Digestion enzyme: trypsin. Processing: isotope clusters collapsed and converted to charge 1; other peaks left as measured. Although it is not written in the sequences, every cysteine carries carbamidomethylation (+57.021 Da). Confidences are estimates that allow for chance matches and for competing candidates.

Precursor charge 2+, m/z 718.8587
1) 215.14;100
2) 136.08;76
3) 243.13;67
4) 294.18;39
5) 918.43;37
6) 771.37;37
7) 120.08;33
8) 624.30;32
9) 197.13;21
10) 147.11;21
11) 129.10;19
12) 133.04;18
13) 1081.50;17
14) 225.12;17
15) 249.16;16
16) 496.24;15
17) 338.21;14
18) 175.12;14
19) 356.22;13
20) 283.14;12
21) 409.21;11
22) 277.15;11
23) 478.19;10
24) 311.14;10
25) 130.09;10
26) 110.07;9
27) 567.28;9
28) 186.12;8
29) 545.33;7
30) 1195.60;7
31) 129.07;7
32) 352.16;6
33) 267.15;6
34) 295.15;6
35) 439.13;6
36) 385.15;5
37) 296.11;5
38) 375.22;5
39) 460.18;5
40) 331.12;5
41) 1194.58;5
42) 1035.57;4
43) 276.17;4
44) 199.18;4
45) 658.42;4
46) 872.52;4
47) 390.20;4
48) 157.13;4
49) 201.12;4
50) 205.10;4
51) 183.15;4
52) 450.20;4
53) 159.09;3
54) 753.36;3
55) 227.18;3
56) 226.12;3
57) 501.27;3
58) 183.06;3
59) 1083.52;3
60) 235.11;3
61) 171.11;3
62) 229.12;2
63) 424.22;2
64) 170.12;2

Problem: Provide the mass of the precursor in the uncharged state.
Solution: Applying (m/z − 1.00728) × 2 yields 1435.703 Da.

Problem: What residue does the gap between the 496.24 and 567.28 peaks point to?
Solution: A gap of 71.04 fits alanine (A), residue mass 71.04.

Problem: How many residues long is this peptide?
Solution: 12 residues long.

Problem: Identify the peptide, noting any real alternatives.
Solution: ELLYFFGASDFK - 0.99

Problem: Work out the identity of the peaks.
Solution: imm F at 120.08; internal GA at 129.07; y1-H2O+ at 129.10; y1-NH3+ at 130.09; imm Y at 136.08; y1+ at 147.11; internal LL-CO at 199.18; internal FG at 205.10; a2+ at 215.14; b2-H2O+ at 225.12; internal LL at 227.18; b2+ at 243.13; y2-H2O+ at 276.17; y2-NH3+ at 277.15; internal YF-CO at 283.14; y2+ at 294.18; internal YF at 311.14; internal GASD at 331.12; b3-H2O+ at 338.21; internal FFG at 352.16; b3+ at 356.22; y3+ at 409.21; internal LYF at 424.22; y4+ at 496.24; b4-H2O+ at 501.27; y5+ at 567.28; y6+ at 624.30; y7-H2O+ at 753.36; y7+ at 771.37; y8+ at 918.43; y9+ at 1081.50; y10+ at 1194.58

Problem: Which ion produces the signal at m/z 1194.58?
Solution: That's y10+ at m/z 1194.58, in other words the last 10 residues (LYFFGASDFK), charge 1+.

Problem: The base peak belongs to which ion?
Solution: The peak at m/z 215.14 is the ion a2+, which here means the first 2 residues (EL), charge 1+, minus CO.

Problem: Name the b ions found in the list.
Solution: b2 and b3.